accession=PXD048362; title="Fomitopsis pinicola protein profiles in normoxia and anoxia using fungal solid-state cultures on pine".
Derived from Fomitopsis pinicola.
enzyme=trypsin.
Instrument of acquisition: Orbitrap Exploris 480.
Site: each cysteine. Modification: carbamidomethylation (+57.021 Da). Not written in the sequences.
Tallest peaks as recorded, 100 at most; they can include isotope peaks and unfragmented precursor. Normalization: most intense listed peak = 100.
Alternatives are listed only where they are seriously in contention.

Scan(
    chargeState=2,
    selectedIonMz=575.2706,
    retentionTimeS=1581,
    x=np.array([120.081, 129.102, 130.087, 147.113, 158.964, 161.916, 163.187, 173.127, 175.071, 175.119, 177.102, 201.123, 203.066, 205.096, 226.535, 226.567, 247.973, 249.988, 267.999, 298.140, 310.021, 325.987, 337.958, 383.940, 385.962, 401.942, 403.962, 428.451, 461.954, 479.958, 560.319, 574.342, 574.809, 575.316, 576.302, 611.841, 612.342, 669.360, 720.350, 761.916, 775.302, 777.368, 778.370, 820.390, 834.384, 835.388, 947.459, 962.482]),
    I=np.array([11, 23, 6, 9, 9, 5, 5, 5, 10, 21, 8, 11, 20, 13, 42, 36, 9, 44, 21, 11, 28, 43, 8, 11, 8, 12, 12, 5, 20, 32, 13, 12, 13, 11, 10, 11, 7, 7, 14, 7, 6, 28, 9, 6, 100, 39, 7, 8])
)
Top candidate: DSLGGCSANLR
How sure: confident
Modified residues: only the fixed ones | Molecular formula: C44H76N16O18S | Theoretical neutral mass: 1148.5244 Da | Bond coverage: 6 of 10 | Protein match: L-type lectin-like domain-containing protein (FOMPIDRAFT_1023801, S8E5T3) | Position in protein: 176-186 | Order not fixed by the main ion series: D1-S2, S7-L10
Ion assignments:
ion	m/z
a2	175.07
y1	175.12
b2	203.07
b3-18	298.14
y5	560.32
y6	720.35
y7	777.37
y7 13C	778.37
y8	834.38
y8 13C	835.39
y9	947.46